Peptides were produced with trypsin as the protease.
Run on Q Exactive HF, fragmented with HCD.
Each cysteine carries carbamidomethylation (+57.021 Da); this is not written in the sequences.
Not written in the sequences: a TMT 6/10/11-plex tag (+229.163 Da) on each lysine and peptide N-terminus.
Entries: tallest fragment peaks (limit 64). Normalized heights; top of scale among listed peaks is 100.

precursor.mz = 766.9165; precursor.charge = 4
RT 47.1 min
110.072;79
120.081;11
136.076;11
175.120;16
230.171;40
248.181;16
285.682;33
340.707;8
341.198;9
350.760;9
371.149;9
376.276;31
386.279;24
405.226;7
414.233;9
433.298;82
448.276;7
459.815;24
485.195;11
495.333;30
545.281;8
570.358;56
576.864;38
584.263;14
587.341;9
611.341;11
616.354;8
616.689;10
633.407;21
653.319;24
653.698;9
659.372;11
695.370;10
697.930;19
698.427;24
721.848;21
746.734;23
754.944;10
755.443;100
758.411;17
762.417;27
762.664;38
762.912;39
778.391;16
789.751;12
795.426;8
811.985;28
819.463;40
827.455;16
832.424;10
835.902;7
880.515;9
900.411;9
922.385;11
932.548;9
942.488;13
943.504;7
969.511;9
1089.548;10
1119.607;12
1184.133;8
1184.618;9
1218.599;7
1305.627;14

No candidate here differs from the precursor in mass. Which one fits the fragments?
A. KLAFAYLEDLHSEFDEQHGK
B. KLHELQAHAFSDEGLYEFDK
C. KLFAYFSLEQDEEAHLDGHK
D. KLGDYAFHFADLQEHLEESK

(A)

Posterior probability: 99%
Peak identities: 376.276 = y1, 433.298 = y2, 570.358 = y3, 285.682 = y3++, 827.455 = y5, 414.233 = y5++, 942.488 = y6, 1089.548 = y7, 545.281 = y7++, 1218.599 = y8, 1305.627 = y9, 653.319 = y9++, 721.848 = y10++, 778.391 = y11++, 835.902 = y12++, 350.760 = b2++, 386.279 = b3++, 459.815 = b4++, 495.333 = b5++, 576.864 = b6++, 633.407 = b7++, 697.930 = b8++, 755.443 = b9++, 811.985 = b10++, 880.515 = b11++, 587.341 = b11+++, 616.354 = b12+++, 659.372 = b13+++, 1119.607 = b15++, 746.734 = b15+++, 1184.133 = b16++, 789.751 = b16+++, 341.198 = y4-NH3++, 405.226 = y5-H2O++, 762.417 = precursor-H2O++++, 762.664 = precursor-NH3++++, 110.072 = immonium H, 120.081 = immonium F, 136.076 = immonium Y, 230.171 = tag ion, 616.689 = b12+++ M+1, 698.427 = b8++ M+1, 762.912 = precursor-NH3++++ M+1